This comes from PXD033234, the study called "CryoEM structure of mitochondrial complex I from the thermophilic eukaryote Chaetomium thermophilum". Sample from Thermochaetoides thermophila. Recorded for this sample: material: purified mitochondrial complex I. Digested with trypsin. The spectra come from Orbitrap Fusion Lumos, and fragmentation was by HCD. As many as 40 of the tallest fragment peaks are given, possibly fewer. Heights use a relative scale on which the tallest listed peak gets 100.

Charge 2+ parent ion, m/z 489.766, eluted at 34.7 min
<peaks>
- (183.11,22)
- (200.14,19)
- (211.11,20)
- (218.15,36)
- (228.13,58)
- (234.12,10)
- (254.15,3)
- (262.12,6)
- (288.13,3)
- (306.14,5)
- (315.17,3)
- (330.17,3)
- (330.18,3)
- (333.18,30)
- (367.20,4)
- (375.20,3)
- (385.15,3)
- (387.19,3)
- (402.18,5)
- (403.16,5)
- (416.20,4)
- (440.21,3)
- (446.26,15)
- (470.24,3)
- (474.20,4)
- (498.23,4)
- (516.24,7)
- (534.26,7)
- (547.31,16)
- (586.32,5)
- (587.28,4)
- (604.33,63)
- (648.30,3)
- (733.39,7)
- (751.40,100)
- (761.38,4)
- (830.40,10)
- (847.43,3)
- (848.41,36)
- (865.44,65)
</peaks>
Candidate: INFGTIDAK (99%)
Modified residues: none | Monoisotopic mass: 977.5182 Da | Matched intensity: 86% | Protein match: Protein disulfide-isomerase (CTHT_0067360, G0SGS2) | Taxon: Chaetomium thermophilum | Observed mass: 977.517 Da
Annotated peaks: 200.14 is a(2), 211.11 is b(2)-NH3, 218.15 is y(2), 228.13 is b(2), 234.12 is internal NF-CO, 262.12 is internal NF, 288.13 is internal FGT-H2O, 306.14 is internal FGT, 315.17 is y(3)-H2O, 330.17 is internal TID, 333.18 is y(3), 367.20 is y(7)-H2O^2+, 375.20 is b(3), 387.19 is internal GTID, 446.26 is y(4), 516.24 is b(5)-NH3, 547.31 is y(5), 586.32 is y(6)-H2O, 604.33 is y(6), 733.39 is y(7)-H2O, 751.40 is y(7), 761.38 is b(7), 847.43 is y(8)-H2O, 848.41 is y(8)-NH3, 865.44 is y(8)